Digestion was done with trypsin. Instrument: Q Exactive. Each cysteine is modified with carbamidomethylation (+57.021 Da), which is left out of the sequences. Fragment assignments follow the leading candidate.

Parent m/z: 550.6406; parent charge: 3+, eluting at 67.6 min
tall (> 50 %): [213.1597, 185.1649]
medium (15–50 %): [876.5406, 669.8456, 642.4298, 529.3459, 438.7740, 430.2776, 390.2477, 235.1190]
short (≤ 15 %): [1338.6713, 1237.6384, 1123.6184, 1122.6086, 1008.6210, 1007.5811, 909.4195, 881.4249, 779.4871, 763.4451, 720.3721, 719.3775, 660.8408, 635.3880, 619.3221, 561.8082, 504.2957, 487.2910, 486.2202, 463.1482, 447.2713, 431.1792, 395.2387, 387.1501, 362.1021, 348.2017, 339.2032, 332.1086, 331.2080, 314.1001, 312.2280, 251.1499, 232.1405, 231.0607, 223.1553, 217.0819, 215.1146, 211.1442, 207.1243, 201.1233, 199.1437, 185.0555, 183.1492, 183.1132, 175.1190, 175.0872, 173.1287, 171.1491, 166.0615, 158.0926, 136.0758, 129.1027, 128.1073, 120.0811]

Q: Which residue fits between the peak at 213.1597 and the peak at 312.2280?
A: A gap of 99.0683 fits valine (V), residue mass 99.0684.

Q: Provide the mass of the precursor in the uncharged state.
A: It is 1648.900 Da, since (m/z − 1.00728) × 3 gives that value.

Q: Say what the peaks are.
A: y1 +R at 175.1190, y2 +G at 232.1405, y3 +V at 331.2080, y4 +V at 430.2776, y5 +V at 529.3459, y6 +L at 642.4298, y7 +H at 779.4871, y7(2+) at 390.2477, y8 +P at 876.5406, y8(2+) at 438.7740, y9 +M at 1007.5811, y9(2+) at 504.2957, y10 +D at 1122.6086, y10(2+) at 561.8082, y11 +N(+0.98) at 1237.6384, y11(2+) at 619.3221, y12 +T at 1338.6713, y12(2+) at 669.8456, y13(2+) +V at 719.3775, b2 +LV at 213.1597, b3 +V at 312.2280, y1-NH3 at 158.0926, y2-NH3 at 215.1146, y12-H2O(2+) at 660.8408, a2 at 185.1649, int VV-CO at 171.1491, int VT-CO at 173.1287, int VT-H2O at 183.1132, int VV at 199.1437, int VT at 201.1233, int PH-CO at 207.1243, int TN(+0.98) at 217.0819, int HL-CO at 223.1553, int N(+0.98)D at 231.0607, int PH at 235.1190, int HL at 251.1499, int TN(+0.98)D-H2O at 314.1001, int TN(+0.98)D at 332.1086, int PHL at 348.2017, int N(+0.98)DM at 362.1021, int VTN(+0.98)D at 431.1792, int PHLV at 447.2713, int TN(+0.98)DM at 463.1482, y10 M+1 at 1123.6184

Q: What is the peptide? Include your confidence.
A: LVVTN(+0.98)DMPHLVVVGR, near certain, 99%

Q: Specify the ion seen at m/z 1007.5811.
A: At m/z 1007.5811: y9, corresponding to the last 9 residues (MPHLVVVGR), charge 1+.

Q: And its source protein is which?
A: Uncharacterized protein (MXAN_4211, Q1D4N7), residues 171 to 185.

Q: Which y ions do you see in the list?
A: y1, y2, y3, y4, y5, y6, y7, y8, y9, y10, y11, y12 and y13.